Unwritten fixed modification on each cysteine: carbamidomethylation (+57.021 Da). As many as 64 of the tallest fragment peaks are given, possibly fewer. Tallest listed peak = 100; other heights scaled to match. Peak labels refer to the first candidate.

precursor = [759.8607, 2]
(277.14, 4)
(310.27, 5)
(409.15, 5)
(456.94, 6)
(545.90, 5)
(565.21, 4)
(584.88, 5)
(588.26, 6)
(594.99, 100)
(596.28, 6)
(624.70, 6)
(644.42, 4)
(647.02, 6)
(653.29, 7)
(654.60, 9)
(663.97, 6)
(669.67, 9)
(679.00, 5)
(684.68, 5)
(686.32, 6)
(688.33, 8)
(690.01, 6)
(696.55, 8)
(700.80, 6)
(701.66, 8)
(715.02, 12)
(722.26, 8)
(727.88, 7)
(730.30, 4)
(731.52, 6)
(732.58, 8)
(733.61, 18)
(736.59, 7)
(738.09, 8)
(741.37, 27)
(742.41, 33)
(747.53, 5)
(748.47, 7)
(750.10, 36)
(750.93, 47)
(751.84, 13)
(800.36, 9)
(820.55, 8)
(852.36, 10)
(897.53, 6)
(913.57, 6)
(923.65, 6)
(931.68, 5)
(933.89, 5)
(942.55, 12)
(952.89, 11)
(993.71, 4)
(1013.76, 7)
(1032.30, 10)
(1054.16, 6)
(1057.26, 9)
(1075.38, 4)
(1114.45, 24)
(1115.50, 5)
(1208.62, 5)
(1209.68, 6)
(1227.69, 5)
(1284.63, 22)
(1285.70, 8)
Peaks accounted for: 310.27 y2, 409.15 y3, 942.55 y8, 1057.26 y9, 1114.45 y10, 1227.69 y11, 1284.63 y12, 750.93 precursor-H2O^2, 1115.50 y10 isotope, 1285.70 y12 isotope
Suggested sequence: SM[Oxidation]GLGDLDFSAVYK, high
Formula: C67H103N15O23S
Calculated monoisotopic mass: 1517.7072 Da
Precursor error: -0.2 ppm
Cleavages seen: 7 of 13
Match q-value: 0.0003
From protein: Uncharacterized protein (KP509_38G018500, A0A8T2Q2X5)
Location: 269-282
Protein's organism: Ceratopteris richardii
Order taken from the database: S1-M2, L7-A11, Y13-K14

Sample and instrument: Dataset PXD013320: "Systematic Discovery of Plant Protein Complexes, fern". The sample was obtained from Ceratopteris richardii. Experimental condition: run type: fraction series; material: frond extract; extract: native extract, size exclusion chromatography. Peptides were generated by digestion with trypsin. Instrument used: Orbitrap Fusion. The fragment scans are low resolution (about ±0.5 m/z).